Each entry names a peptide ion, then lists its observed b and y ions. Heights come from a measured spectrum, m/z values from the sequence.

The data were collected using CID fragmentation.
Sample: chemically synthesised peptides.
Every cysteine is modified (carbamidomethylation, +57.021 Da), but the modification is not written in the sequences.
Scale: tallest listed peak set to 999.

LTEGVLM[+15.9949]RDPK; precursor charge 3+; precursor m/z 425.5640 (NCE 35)
• 147.113|20 = y1
• 215.139|120 = b2
• 244.166|789 = y2
• 344.182|10 = b3
• 388.210|20 = y6 2+
• 401.203|10 = b4
• 466.255|60 = y8 2+
• 500.271|30 = b5
• 515.294|40 = y4
• 516.263|999 = b9 2+
• 530.776|450 = y9 2+
• 581.300|180 = y10 2+

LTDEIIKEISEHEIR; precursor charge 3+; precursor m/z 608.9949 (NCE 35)
• 175.119|10 = y1
• 215.139|40 = b2
• 277.656|30 = y4 2+
• 288.203|70 = y2
• 330.166|20 = b3
• 342.177|10 = y5 2+
• 385.693|40 = y6 2+
• 407.239|20 = b7 2+
• 417.246|40 = y3
• 442.235|80 = y7 2+
• 459.209|50 = b4
• 471.761|30 = b8 2+
• 506.757|30 = y8 2+
• 528.303|30 = b9 2+
• 554.305|130 = y4
• 570.804|100 = y9 2+
• 571.819|270 = b10 2+
• 572.293|110 = b5
• 627.346|90 = y10 2+
• 683.347|110 = y5
• 685.377|20 = b6
• 704.870|30 = b12 2+
• 748.409|150 = y12 2+
• 769.391|110 = b13 2+
• 770.379|130 = y6
• 805.923|999 = y13 2+
• 813.472|40 = b7
• 825.933|70 = b14 2+
• 856.447|390 = y14 2+
• 883.463|30 = y7
• 942.514|60 = b8
• 1012.506|30 = y8
• 1055.598|20 = b9
• 1140.601|20 = y9
• 1271.673|10 = b11

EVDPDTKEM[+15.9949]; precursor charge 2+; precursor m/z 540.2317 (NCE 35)
• 166.053|60 = y1
• 229.118|50 = b2
• 295.096|40 = y2
• 344.145|50 = b3
• 368.663|999 = y6 2+
• 423.191|190 = y3
• 426.176|340 = y7 2+
• 441.198|20 = b4
• 457.709|50 = b8 2+
• 475.710|60 = y8 2+
• 524.238|150 = y4
• 556.225|20 = b5
• 639.265|240 = y5
• 657.273|20 = b6
• 736.318|350 = y6
• 785.368|10 = b7
• 851.345|310 = y7
• 914.410|130 = b8
• 950.414|10 = y8

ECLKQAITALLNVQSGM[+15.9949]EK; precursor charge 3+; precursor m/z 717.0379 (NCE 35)
• 240.610|10 = y4 2+
• 276.155|60 = y2
• 284.126|30 = y5 2+
• 365.681|20 = b6 2+
• 397.689|10 = y7 2+
• 403.165|20 = b3
• 422.223|30 = b7 2+
• 423.191|160 = y3
• 454.711|50 = y8 2+
• 472.747|30 = b8 2+
• 480.212|320 = y4
• 508.266|300 = b9 2+
• 511.253|80 = y9 2+
• 531.260|50 = b4
• 564.808|869 = b10 2+
• 567.244|699 = y5
• 603.313|90 = y11 2+
• 621.350|619 = b11 2+
• 653.837|110 = y12 2+
• 659.318|90 = b5
• 678.371|300 = b12 2+
• 695.303|999 = y6
• 710.379|40 = y13 2+
• 727.905|280 = b13 2+
• 730.355|60 = b6
• 791.935|579 = b14 2+
• 794.371|380 = y7
• 809.927|20 = y15 2+
• 835.451|330 = b15 2+
• 843.439|130 = b7
• 863.961|140 = b16 2+
• 873.975|90 = y16 2+
• 908.414|679 = y8
• 930.517|50 = y17 2+
• 937.479|230 = b17 2+
• 944.487|50 = b8
• 1002.000|140 = b18 2+
• 1010.532|70 = y18 2+
• 1015.524|90 = b9
• 1021.498|190 = y9
• 1128.608|70 = b10
• 1134.582|30 = y10
• 1205.620|20 = y11
• 1241.692|40 = b11
• 1306.667|30 = y12
• 1454.804|20 = b13

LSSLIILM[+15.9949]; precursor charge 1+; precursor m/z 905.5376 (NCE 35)
• 279.137|50 = y2
• 288.155|20 = b3
• 392.221|250 = y3
• 401.239|130 = b4
• 505.305|100 = y4
• 514.324|529 = b5
• 618.390|40 = y5
• 627.408|999 = b6
• 705.422|80 = y6
• 740.492|589 = b7

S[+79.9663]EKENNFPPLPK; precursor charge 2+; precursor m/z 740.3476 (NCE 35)
• 244.166|350 = y2
• 357.250|20 = y3
• 425.143|20 = b3
• 454.302|90 = y4
• 465.174|20 = b7 2+
• 513.700|20 = b8 2+
• 551.355|999 = y5
• 554.186|60 = b4
• 592.327|440 = y10 2+
• 618.768|20 = b10 2+
• 656.848|400 = y11 2+
• 667.295|80 = b11 2+
• 668.229|60 = b5
• 698.424|190 = y6
• 782.272|20 = b6
• 812.466|80 = y7
• 926.509|190 = y8
• 929.340|140 = b7
• 1026.393|20 = b8
• 1055.552|380 = y9
• 1236.530|230 = b10

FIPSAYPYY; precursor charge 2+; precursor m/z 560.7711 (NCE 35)
• 182.081|290 = y1
• 261.160|190 = b2
• 345.145|40 = y2
• 442.197|929 = y3
• 445.245|40 = b4
• 516.282|380 = b5
• 605.261|460 = y4
• 676.298|30 = y5
• 679.345|999 = b6
• 763.330|20 = y6
• 776.398|40 = b7
• 860.383|370 = y7
• 939.461|589 = b8
• 973.467|10 = y8

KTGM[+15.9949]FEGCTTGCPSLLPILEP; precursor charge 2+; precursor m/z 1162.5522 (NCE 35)
• 568.334|220 = y5
• 581.275|20 = b5
• 681.418|50 = y6
• 710.318|20 = b6
• 767.339|10 = b7
• 822.347|10 = b15 2+
• 878.889|90 = b16 2+
• 881.534|10 = y8
• 927.370|60 = b8
• 978.587|100 = y9
• 983.957|160 = b18 2+
• 1028.418|30 = b9
• 1040.499|310 = b19 2+
• 1105.021|999 = b20 2+
• 1129.465|50 = b10
• 1138.618|10 = y10
• 1186.487|10 = b11
• 1195.639|20 = y11
• 1296.687|10 = y12
• 1346.517|150 = b12
• 1397.734|10 = y13
• 1443.570|10 = b13
• 1530.602|20 = b14
• 1614.787|10 = y15
• 1643.686|100 = b15
• 1756.770|470 = b16

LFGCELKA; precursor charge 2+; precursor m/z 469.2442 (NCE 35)
• 218.150|100 = y2
• 230.642|20 = y4 2+
• 261.160|200 = b2
• 310.657|10 = y5 2+
• 318.181|30 = b3
• 331.234|40 = y3
• 412.702|70 = y7 2+
• 424.720|619 = b7 2+
• 460.277|999 = y4
• 478.212|20 = b4
• 607.254|50 = b5
• 620.307|20 = y5
• 677.329|430 = y6
• 720.339|120 = b6
• 824.397|80 = y7
• 848.433|20 = b7

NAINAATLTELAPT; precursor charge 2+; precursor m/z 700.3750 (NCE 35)
• 217.118|280 = y2
• 288.155|70 = y3
• 299.171|40 = b3
• 401.239|30 = y4
• 413.214|20 = b4
• 484.251|60 = b5
• 530.282|90 = y5
• 555.289|220 = b6
• 631.330|280 = y6
• 656.336|120 = b7
• 744.414|160 = y7
• 769.420|170 = b8
• 845.461|400 = y8
• 870.468|120 = b9
• 916.499|120 = y9
• 987.536|50 = y10
• 999.511|50 = b10
• 1101.579|120 = y11
• 1112.595|220 = b11
• 1183.632|999 = b12

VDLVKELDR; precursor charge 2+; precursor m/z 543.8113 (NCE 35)
• 175.119|358 = y1
• 215.103|75 = b2
• 278.179|19 = b5 2+
• 290.146|75 = y2
• 328.187|377 = b3
• 330.687|151 = y5 2+
• 342.700|57 = b6 2+
• 380.222|113 = y6 2+
• 399.242|509 = b7 2+
• 403.230|189 = y3
• 427.255|132 = b4
• 436.764|698 = y7 2+
• 456.755|113 = b8 2+
• 494.277|509 = y8 2+
• 532.273|999 = y4
• 555.350|38 = b5
• 660.367|829 = y5
• 684.393|94 = b6
• 759.436|377 = y6
• 797.477|170 = b7
• 872.520|75 = y7
• 912.504|528 = b8
• 987.547|38 = y8